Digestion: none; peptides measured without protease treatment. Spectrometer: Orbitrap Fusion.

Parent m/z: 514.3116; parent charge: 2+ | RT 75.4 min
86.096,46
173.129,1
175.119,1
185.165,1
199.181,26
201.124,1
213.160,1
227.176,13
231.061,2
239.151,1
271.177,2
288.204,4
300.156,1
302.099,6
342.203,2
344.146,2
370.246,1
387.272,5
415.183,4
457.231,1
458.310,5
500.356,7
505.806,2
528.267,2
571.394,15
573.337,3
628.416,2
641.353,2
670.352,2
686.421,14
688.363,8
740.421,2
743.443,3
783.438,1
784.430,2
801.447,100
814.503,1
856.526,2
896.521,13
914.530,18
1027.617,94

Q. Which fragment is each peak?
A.
m/z 86.096: immonium L/I
m/z 185.165: int(LV-CO)
m/z 199.181: a2
m/z 213.160: int(LV)
m/z 227.176: b2
m/z 231.061: int(DD)
m/z 271.177: y2-NH3
m/z 288.204: y2
m/z 300.156: int(DAL)
m/z 302.099: int(DDA)
m/z 342.203: b3
m/z 344.146: int(IDD)
m/z 370.246: y3-NH3
m/z 387.272: y3
m/z 415.183: int(IDDA)
m/z 457.231: b4
m/z 500.356: y4
m/z 528.267: b5
m/z 571.394: y5
m/z 641.353: b6
m/z 686.421: y6
m/z 740.421: b7
m/z 783.438: y7-H2O
m/z 801.447: y7
m/z 896.521: b8
m/z 914.530: y8
m/z 1027.617: parent

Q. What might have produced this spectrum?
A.
- IIDDALVRL, probability 99%

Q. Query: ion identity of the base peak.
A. The identity of the m/z 801.447 peak is y7: the last 7 residues (DDALVRL), charge 1+.

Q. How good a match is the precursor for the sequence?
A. theoretical_mz=514.3109; error=+1.3 ppm.

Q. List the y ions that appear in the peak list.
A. y2, y3, y4, y5, y6, y7 and y8.